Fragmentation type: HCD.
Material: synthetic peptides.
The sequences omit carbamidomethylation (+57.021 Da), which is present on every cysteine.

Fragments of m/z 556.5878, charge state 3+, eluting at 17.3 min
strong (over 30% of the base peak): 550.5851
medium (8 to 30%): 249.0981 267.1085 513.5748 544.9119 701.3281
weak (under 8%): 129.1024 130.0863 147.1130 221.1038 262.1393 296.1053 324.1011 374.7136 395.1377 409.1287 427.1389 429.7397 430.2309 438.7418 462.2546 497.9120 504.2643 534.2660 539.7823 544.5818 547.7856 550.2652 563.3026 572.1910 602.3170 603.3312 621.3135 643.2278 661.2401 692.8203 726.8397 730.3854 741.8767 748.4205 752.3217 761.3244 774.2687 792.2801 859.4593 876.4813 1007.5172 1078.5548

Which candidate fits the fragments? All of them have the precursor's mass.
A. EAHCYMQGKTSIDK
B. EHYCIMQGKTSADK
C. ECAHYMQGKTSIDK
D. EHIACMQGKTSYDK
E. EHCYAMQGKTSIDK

Answer: E

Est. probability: 0.99
Matched peaks: 129.10 [y1-H2O], 130.09 [y1-NH3], 147.11 [y1], 249.10 [b2-H2O], 262.14 [y2], 267.11 [b2], 296.11 [internal CY-CO], 324.10 [internal CY], 374.71 [y7 2+], 395.14 [internal CYA], 409.13 [b3-H2O], 427.14 [b3], 429.74 [y8-H2O 2+], 430.23 [y8-NH3 2+], 438.74 [y8 2+], 462.25 [y4], 504.26 [y9 2+], 513.57 [y13 3+], 539.78 [y10 2+], 550.59 [precursor-H2O 3+], 563.30 [y5], 572.19 [b4-H2O], 621.31 [y11 2+], 643.23 [b5-H2O], 661.24 [b5], 692.82 [y12-NH3 2+], 701.33 [y12 2+], 748.42 [y7], 752.32 [b13-H2O 2+], 761.32 [b13 2+], 774.27 [b6-H2O], 792.28 [b6], 859.46 [y8-NH3], 876.48 [y8], 1007.52 [y9], 1078.55 [y10]